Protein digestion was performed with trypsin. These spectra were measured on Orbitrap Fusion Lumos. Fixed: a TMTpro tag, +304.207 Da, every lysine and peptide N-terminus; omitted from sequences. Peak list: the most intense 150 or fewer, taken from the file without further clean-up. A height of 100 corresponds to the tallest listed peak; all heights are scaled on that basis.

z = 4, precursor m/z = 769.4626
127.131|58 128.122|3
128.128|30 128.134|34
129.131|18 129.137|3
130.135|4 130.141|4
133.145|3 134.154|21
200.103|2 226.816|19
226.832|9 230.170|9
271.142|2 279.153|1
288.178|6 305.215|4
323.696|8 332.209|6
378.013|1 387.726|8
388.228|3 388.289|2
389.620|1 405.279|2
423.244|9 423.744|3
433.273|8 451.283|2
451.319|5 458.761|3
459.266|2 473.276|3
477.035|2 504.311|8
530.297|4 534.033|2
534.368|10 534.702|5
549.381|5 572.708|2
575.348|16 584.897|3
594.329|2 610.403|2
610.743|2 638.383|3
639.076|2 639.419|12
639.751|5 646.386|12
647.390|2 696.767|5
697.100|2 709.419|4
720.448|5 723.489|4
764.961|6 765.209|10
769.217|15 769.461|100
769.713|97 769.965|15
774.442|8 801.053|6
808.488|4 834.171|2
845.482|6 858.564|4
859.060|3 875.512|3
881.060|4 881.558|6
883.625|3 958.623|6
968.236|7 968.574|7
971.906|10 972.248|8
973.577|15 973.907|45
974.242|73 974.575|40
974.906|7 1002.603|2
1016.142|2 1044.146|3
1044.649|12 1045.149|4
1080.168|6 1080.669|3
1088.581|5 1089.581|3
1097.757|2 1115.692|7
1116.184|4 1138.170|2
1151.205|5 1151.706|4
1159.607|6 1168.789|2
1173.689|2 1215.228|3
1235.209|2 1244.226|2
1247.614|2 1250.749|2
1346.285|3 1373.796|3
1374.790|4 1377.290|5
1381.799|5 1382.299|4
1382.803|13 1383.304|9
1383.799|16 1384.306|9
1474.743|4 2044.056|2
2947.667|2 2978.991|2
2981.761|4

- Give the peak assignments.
  451.319 y1, 883.625 y2, 1097.757 y4, 549.381 y4++, 1168.789 y5, 584.897 y5++, 801.053 y6++, 534.368 y6+++, 858.564 y7++, 572.708 y7+++, 610.403 y8+++, 958.623 y9++, 639.419 y9+++, 1016.142 y10++, 1044.649 y11++, 696.767 y11+++, 1080.168 y12++, 720.448 y12+++, 1115.692 y13++, 1151.205 y14++, 1215.228 y15++, 1250.749 y16++, 834.171 y16+++, 433.273 b1, 504.311 b2, 575.348 b3, 646.386 b4, 774.442 b5, 845.482 b6, 1159.607 b10, 1474.743 b13, 875.512 b18+++, 405.279 a1, 764.961 precursor-H2O++++, 765.209 precursor-NH3++++, 769.461 precursor++++, 200.103 internal AQ, 271.142 internal AAQ, 305.215 whole tag, 127.131 tag reporter, 128.122 tag reporter, 128.128 tag reporter, 128.134 tag reporter, 129.131 tag reporter, 129.137 tag reporter, 130.135 tag reporter, 130.141 tag reporter, 133.145 tag reporter, 134.154 tag reporter, 534.702 y6+++ isotope, 639.751 y9+++ isotope, 647.390 b4 isotope, 697.100 y11+++ isotope, 769.713 precursor++++ isotope, 769.965 precursor++++ 2nd isotope, 859.060 y7++ isotope, 1045.149 y11++ isotope, 1080.669 y12++ isotope, 1116.184 y13++ isotope, 1151.706 y14++ isotope

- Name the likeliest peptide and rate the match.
  QAAAQAAAGDSLDKATLKK, probability 99%

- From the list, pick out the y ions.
  y1, y2, y4, y5, y6, y7, y8, y9, y10, y11, y12, y13, y14, y15 and y16.

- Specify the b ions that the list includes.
  b1, b2, b3, b4, b5, b6, b10, b13 and b18.

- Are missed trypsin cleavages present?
  Missed cleavages: 2; C-terminal to K14 and K18.

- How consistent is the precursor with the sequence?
  Error -0.9 ppm vs. calculated m/z 769.4633.